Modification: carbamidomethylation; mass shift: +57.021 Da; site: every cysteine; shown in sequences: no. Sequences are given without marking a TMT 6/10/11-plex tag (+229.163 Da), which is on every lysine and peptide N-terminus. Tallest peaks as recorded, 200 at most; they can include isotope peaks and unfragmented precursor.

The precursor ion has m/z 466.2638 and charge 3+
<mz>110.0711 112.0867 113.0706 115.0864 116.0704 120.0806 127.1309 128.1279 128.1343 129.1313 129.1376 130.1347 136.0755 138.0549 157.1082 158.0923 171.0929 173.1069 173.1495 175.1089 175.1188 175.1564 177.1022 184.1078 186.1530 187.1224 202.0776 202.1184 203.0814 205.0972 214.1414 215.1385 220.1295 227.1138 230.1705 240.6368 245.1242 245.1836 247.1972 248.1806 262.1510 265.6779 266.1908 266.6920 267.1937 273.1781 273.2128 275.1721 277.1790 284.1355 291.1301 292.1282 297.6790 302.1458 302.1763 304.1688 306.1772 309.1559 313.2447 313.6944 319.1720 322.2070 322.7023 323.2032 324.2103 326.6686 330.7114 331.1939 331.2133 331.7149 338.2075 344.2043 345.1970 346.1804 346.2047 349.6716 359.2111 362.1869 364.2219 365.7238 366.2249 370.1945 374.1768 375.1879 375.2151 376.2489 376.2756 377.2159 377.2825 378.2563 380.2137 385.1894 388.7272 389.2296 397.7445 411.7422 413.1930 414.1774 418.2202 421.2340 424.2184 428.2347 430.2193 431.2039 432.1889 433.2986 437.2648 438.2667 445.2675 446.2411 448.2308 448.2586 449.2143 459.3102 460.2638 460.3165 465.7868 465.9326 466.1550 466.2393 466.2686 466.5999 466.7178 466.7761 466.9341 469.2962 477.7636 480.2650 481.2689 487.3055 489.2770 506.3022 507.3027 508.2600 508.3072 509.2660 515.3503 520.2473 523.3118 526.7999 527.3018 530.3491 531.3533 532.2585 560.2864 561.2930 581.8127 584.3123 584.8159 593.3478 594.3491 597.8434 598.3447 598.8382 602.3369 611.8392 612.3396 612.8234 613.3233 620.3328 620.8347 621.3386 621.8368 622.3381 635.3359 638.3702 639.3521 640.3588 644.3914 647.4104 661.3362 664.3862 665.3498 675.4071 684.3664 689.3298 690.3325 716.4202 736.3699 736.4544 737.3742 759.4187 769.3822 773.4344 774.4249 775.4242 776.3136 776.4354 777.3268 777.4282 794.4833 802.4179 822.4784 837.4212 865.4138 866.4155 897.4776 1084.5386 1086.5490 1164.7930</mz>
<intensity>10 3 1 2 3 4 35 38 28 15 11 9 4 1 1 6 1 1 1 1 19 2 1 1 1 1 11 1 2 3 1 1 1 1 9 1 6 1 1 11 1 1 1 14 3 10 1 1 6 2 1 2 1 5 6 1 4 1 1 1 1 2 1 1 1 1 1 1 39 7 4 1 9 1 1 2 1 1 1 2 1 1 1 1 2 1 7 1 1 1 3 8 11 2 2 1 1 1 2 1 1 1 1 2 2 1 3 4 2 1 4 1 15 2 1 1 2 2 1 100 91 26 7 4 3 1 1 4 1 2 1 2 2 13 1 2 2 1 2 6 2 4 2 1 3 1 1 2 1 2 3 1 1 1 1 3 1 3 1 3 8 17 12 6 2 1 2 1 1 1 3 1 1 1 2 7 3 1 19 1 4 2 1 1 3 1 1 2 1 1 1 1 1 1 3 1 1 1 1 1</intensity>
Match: DYIN[+0.9840]EKR - very strong
Modified residues: deamidation on N4 | Chemical formula: C56[13C]8H103N13[15N]2O19 | Monoisotopic mass: 1395.7764 Da | Mass error: -4.9 ppm | Backbone bonds with an ion: 6 of 6 | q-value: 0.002
What each peak is: {"112.09": "immonium R-NH3", "127.13": "reporter ion", "128.13": "reporter ion", "128.13": "reporter ion", "129.13": "reporter ion", "129.14": "reporter ion", "130.13": "reporter ion", "136.08": "immonium Y", "157.11": "y_1-H2O", "158.09": "y_1-NH3", "175.12": "y_1", "230.17": "tag ion", "266.69": "y_2 2+", "267.19": "y_2 2+ isotope", "322.21": "y_3-H2O 2+", "322.70": "y_3-NH3 2+", "323.20": "y_3-NH3 2+ isotope", "331.21": "y_3 2+", "331.71": "y_3 2+ isotope", "345.20": "b_1", "380.21": "y_4-NH3 2+", "388.73": "y_4 2+", "389.23": "y_4 2+ isotope", "445.27": "y_5 2+", "459.31": "int(EK-CO)", "460.26": "precursor-H2O 3+", "460.32": "int(EK-CO) isotope", "466.27": "precursor 3+", "466.60": "precursor 3+ isotope", "466.93": "precursor 3+ 2nd isotope", "469.30": "int(EK-H2O)", "480.27": "a_2", "481.27": "a_2 isotope", "487.31": "int(EK)", "508.26": "b_2", "509.27": "b_2 isotope", "515.35": "y_2-NH3", "526.80": "y_6 2+", "527.30": "y_6 2+ isotope", "593.35": "a_3", "602.34": "int(N[+0.9840]EK)", "611.84": "b_6 2+", "612.34": "b_6 2+ isotope", "621.34": "b_3", "622.34": "b_3 isotope", "644.39": "y_3-NH3", "736.37": "b_4", "737.37": "b_4 isotope", "759.42": "y_4-NH3", "837.42": "a_5", "865.41": "b_5", "866.42": "b_5 isotope"}

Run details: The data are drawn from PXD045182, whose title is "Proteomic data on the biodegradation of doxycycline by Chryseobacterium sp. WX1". Species of origin: Chryseobacterium sp. P567. The peptides result from digestion with trypsin. The measurements used Orbitrap Exploris 480 as the mass spectrometer and HCD for fragmentation.